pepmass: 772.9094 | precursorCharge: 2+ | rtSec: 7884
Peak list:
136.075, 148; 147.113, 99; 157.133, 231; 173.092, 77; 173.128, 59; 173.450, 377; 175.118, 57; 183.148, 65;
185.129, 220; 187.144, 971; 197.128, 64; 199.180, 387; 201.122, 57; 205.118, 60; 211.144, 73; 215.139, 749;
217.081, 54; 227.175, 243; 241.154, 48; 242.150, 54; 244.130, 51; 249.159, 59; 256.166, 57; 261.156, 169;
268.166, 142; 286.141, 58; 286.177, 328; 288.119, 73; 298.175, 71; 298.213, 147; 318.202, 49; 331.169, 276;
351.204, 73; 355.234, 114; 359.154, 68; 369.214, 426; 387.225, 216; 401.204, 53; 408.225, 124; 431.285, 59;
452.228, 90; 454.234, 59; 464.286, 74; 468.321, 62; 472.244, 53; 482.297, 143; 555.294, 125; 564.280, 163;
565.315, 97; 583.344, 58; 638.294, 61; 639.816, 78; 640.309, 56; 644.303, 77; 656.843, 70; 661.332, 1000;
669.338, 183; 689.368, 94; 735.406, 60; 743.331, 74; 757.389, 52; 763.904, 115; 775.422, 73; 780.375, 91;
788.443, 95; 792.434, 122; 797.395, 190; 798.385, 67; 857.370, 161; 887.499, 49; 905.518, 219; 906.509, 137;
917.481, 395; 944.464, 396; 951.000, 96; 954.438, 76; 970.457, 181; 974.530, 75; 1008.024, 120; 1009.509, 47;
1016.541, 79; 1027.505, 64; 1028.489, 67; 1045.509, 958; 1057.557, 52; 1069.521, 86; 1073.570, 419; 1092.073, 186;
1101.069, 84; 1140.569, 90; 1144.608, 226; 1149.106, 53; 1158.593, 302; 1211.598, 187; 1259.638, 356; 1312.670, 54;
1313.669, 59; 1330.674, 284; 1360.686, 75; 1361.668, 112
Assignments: 147.113: y1 +K, 261.156: y2 +N, 408.225: y3 +F, 555.294: y4 +F, 669.338: y5 +N, 797.395: y6 +Q, 944.464: y7 +F, 1045.509: y8 +T, 1158.593: y9 +I, 1259.638: y10 +T, 1330.674: y11 +A, 215.139: b2 +TL, 286.177: b3 +A, 387.225: b4 +T, 244.130: y2-NH3, 780.375: y6-NH3, 1027.505: y8-H2O, 1028.489: y8-NH3, 1312.670: y11-H2O, 656.843: y11-H2O 2+, 197.128: b2-H2O, 268.166: b3-H2O, 369.214: b4-H2O, 482.297: b5-H2O, 583.344: b6-H2O, 187.144: a2, 763.904: precursor-H2O 2+, 157.133: int(LA-CO), 173.092: int(AT), 185.129: int(LA), 1313.669: y11-H2O iso1
Best hit: TLATITFQNFFNK [0.99]
PTMs: none | Molecular formula: C73H109N17O20 | Monoisotopic mass: 1543.8035 Da | Mass error: +0.5 ppm | Cleavages seen: 11 of 12 | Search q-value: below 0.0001 | Organism: [Clostridium] asparagiforme | Neutral mass: 1543.804 Da | Residues whose order the peaks leave open: T1-L2

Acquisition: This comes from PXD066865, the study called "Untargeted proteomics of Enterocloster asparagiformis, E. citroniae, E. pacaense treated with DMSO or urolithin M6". Sample details: material: cell lysate; treatment: vehicle (DMSO); time: 4 h. Digestion: trypsin. Data were collected on Orbitrap Fusion.